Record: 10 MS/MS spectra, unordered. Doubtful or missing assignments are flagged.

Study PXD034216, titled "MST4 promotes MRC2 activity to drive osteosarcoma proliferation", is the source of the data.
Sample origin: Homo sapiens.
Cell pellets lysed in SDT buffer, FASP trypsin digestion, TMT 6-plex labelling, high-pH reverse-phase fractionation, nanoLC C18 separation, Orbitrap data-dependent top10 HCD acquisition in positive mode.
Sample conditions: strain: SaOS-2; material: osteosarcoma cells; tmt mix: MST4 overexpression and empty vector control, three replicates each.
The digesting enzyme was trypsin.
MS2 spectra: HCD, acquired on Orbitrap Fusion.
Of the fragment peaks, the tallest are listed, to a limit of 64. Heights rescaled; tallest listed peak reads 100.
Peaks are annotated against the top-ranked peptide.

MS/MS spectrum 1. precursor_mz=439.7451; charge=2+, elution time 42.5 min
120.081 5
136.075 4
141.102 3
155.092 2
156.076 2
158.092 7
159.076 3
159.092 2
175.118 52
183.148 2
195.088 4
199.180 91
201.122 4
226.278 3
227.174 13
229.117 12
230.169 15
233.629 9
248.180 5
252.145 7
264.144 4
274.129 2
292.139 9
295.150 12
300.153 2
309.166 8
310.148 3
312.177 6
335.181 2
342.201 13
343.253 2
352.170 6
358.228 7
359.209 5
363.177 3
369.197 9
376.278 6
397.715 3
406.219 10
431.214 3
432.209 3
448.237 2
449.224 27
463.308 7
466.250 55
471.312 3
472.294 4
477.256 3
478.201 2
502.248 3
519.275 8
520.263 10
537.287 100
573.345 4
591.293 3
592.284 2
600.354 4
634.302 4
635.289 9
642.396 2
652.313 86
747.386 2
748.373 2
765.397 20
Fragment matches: nothing assigned
Interpretation: none found

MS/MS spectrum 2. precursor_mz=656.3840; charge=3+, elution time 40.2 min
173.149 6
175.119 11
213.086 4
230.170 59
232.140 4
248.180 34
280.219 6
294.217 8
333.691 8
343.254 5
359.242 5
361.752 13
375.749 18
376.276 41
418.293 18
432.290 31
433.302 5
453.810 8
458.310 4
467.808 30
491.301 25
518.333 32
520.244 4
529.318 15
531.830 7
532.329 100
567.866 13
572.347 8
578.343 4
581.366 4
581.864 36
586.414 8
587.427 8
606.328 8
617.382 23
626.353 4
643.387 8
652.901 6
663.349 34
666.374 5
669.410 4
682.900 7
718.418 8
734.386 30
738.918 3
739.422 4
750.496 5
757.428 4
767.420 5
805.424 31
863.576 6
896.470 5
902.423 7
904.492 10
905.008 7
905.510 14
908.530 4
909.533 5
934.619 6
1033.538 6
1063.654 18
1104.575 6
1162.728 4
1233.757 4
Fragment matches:
m/z 230.170: whole tag
m/z 376.276: y1
m/z 581.864: y6++
m/z 805.424: b5
m/z 734.386: b4
m/z 617.382: y7++
m/z 343.254: b1
m/z 1162.728: y6
m/z 1233.757: y7
m/z 739.422: y9++
Interpretation: [+229.1629]-IFDEAK[+229.1629]TAQEK[+229.1629]
P(correct): 30%

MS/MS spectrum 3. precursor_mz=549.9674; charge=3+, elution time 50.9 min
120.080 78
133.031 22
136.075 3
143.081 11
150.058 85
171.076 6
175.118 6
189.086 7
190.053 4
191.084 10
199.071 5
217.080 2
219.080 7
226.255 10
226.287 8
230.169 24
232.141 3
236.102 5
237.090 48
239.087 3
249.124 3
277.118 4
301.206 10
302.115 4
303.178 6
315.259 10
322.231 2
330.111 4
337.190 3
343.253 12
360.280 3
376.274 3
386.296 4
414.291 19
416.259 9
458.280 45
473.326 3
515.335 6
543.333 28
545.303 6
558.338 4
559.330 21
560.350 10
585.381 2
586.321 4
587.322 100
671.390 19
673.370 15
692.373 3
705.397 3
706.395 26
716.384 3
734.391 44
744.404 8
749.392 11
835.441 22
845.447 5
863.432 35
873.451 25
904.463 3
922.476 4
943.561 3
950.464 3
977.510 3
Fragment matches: nothing assigned
Interpretation: no confident match

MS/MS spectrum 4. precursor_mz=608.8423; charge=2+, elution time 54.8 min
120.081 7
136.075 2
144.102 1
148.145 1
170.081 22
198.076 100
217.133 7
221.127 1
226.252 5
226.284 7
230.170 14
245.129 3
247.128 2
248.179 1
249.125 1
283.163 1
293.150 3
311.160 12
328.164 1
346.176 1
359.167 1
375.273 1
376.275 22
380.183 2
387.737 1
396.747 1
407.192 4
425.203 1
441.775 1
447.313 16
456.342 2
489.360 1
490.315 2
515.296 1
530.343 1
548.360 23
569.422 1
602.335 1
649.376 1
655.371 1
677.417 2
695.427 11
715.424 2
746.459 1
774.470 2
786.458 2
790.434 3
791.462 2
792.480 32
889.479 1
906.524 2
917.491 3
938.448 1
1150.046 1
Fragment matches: nothing assigned
Interpretation: no reliable match

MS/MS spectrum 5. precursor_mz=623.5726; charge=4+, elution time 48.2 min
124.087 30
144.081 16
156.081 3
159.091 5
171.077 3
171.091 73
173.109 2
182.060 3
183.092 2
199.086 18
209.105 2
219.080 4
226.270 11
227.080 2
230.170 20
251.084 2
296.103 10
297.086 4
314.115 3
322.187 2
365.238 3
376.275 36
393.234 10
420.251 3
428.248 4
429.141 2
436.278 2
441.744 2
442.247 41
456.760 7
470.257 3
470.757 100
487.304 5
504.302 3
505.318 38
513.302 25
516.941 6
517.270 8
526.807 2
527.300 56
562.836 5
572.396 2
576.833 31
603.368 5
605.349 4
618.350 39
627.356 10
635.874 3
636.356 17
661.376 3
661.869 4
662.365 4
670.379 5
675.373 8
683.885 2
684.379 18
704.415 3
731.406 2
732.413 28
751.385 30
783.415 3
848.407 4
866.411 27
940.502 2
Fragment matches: nothing assigned
Interpretation: unidentified

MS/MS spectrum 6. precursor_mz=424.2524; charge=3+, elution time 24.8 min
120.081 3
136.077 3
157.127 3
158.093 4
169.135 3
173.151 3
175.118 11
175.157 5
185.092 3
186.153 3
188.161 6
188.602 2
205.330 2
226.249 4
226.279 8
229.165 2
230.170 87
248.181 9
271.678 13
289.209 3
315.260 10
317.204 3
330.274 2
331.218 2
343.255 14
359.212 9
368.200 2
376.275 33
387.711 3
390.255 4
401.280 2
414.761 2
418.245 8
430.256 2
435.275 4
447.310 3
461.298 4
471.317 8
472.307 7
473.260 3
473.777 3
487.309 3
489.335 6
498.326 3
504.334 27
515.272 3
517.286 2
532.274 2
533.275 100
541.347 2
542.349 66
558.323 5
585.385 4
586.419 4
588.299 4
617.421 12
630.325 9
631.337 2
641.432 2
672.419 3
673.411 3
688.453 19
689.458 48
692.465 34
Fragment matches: nothing assigned
Interpretation: unknown

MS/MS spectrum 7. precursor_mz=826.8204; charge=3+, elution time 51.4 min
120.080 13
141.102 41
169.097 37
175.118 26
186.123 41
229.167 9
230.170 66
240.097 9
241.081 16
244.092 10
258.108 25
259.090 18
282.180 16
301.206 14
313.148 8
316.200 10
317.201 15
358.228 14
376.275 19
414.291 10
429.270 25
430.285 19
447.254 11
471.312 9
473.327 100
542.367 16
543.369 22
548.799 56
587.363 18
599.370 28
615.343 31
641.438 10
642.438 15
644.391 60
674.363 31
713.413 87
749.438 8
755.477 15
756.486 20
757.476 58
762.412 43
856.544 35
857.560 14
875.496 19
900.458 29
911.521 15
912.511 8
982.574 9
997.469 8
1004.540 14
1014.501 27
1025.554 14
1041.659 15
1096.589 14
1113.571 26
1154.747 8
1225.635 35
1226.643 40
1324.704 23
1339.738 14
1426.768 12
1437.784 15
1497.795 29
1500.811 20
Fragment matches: nothing assigned
Interpretation: no confident match

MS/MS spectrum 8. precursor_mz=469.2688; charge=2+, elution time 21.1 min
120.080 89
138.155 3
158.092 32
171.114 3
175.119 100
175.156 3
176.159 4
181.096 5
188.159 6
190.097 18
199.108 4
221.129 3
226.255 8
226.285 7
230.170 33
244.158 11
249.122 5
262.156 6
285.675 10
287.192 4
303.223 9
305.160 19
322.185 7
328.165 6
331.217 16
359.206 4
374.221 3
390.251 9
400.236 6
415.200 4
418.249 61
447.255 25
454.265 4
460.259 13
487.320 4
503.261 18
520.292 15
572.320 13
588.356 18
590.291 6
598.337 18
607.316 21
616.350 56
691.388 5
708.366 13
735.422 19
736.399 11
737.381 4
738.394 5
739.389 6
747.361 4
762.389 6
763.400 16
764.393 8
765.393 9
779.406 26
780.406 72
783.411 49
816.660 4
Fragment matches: nothing assigned
Interpretation: unknown

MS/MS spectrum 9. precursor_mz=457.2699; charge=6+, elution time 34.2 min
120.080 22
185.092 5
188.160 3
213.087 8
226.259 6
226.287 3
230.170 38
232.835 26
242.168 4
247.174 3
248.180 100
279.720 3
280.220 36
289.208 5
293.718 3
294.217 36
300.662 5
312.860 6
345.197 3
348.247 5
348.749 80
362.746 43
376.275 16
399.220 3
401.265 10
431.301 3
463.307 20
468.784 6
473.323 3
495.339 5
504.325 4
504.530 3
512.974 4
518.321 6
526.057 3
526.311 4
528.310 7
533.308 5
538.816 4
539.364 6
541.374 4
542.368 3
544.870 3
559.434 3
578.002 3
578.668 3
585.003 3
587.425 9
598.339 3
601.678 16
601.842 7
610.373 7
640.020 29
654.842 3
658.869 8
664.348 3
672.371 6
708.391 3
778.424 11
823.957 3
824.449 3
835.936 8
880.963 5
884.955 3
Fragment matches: nothing assigned
Interpretation: no peptide assigned

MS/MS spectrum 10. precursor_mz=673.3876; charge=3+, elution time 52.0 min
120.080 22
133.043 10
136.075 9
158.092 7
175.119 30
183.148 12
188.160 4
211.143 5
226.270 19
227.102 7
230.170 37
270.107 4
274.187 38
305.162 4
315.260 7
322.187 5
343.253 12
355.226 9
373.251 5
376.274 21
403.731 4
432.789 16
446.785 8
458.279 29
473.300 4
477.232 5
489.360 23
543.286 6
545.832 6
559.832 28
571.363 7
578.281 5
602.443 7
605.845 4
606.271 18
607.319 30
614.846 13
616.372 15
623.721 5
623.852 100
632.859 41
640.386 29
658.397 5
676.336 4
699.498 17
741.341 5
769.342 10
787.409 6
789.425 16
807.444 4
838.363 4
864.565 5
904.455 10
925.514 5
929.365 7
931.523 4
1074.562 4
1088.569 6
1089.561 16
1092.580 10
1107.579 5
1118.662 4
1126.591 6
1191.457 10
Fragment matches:
m/z 274.187: y2
m/z 230.170: whole tag
m/z 175.119: y1
m/z 559.832: b6++
m/z 120.080: Imm-F
m/z 616.372: b7++
m/z 446.785: b4++
m/z 158.092: y1-NH3
m/z 787.409: y7
m/z 543.286: y5
m/z 1126.591: y10
m/z 373.251: b3++
m/z 270.107: int. PGD
m/z 1118.662: b6
Interpretation: [+229.1629]-K[+229.1629]TGFPEIIMPGDVR
P(correct): 85%